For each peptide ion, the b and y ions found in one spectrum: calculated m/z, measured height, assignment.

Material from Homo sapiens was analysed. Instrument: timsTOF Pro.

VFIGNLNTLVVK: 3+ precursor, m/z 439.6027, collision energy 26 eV
[
#1 (247.144 10) <b2>
#2 (345.250 44) <y3>
#3 (417.250 100) <b4>
#4 (531.293 69) <b5>
#5 (644.377 65) <b6>
#6 (673.424 71) <y6>
#7 (957.573 67) <y9>
]

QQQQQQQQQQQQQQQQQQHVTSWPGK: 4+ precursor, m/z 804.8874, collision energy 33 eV
[
#1 (257.124 68) <b2>
#2 (301.187 100) <y3>
#3 (385.183 81) <b3>
#4 (487.266 39) <y4>
#5 (513.242 33) <b4>
#6 (574.298 58) <y5>
#7 (584.299 46) <y10++>
#8 (641.300 45) <b5>
#9 (648.328 53) <y11++>
#10 (675.346 74) <y6>
#11 (712.357 44) <y12++>
#12 (769.359 66) <b6>
#13 (774.414 68) <y7>
#14 (776.387 63) <y13++>
#15 (840.416 60) <y14++>
#16 (897.417 32) <b7>
#17 (904.445 66) <y15++>
#18 (911.473 44) <y8>
#19 (968.475 46) <y16++>
#20 (1025.476 30) <b8>
#21 (1032.504 72) <y17++>
#22 (1039.532 34) <y9>
#23 (1160.562 55) <y19++>
#24 (1281.593 36) <b10>
]

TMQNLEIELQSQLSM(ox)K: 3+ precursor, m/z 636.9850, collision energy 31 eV
[
#1 (294.148 57) <y2>
#2 (355.181 50) <y6++>
#3 (361.154 100) <b3>
#4 (381.180 73) <y3>
#5 (419.210 58) <y7++>
#6 (475.197 65) <b4>
#7 (475.752 75) <y8++>
#8 (494.264 92) <y4>
#9 (588.281 53) <b5>
#10 (596.816 61) <y10++>
#11 (622.323 47) <y5>
#12 (709.355 97) <y6>
#13 (717.324 13) <b6>
#14 (830.408 26) <b7>
#15 (837.413 36) <y7>
#16 (950.498 55) <y8>
#17 (959.450 58) <b8>
#18 (1072.534 16) <b9>
]

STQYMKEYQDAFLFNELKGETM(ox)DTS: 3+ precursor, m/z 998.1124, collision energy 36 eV
[
#1 (317.146 63) <b3>
#2 (469.160 64) <y4>
#3 (480.209 49) <b4>
#4 (570.208 64) <y5>
#5 (637.772 77) <b10++>
#6 (673.290 83) <b11++>
#7 (699.250 46) <y6>
#8 (739.344 72) <b6>
#9 (746.824 32) <b12++>
#10 (756.272 60) <y7>
#11 (803.366 69) <b13++>
#12 (876.901 76) <b14++>
#13 (884.367 76) <y8>
#14 (981.443 86) <y17++>
#15 (997.451 100) <y9>
#16 (998.443 61) <b16++>
#17 (1054.985 69) <b17++>
#18 (1126.493 46) <y10>
#19 (1127.496 55) <y19++>
#20 (1159.509 50) <b9>
#21 (1212.065 80) <b20++>
#22 (1240.536 83) <y11>
#23 (1336.106 76) <b22++>
#24 (1345.573 40) <b11>
]

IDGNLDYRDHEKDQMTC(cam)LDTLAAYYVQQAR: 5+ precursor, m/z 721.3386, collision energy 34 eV
[
#1 (229.118 66) <b2>
#2 (374.215 55) <y3>
#3 (400.183 64) <b4>
#4 (502.273 100) <y4>
#5 (601.342 40) <y5>
#6 (628.294 44) <b6>
#7 (764.405 48) <y6>
#8 (886.935 81) <y15++>
#9 (927.468 59) <y7>
#10 (947.458 48) <b8>
#11 (998.505 29) <y8>
#12 (1069.542 34) <y9>
]

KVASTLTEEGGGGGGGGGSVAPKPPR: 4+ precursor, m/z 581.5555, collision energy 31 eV
[
#1 (382.742 58) <y7++>
#2 (511.791 98) <y11++>
#3 (540.301 91) <y12++>
#4 (568.812 83) <y13++>
#5 (594.372 58) <y5>
#6 (597.323 73) <y14++>
#7 (654.344 62) <y16++>
#8 (665.409 38) <y6>
#9 (682.855 100) <y17++>
#10 (701.419 50) <b7>
#11 (764.478 30) <y7>
#12 (830.462 36) <b8>
#13 (908.531 54) <y9>
]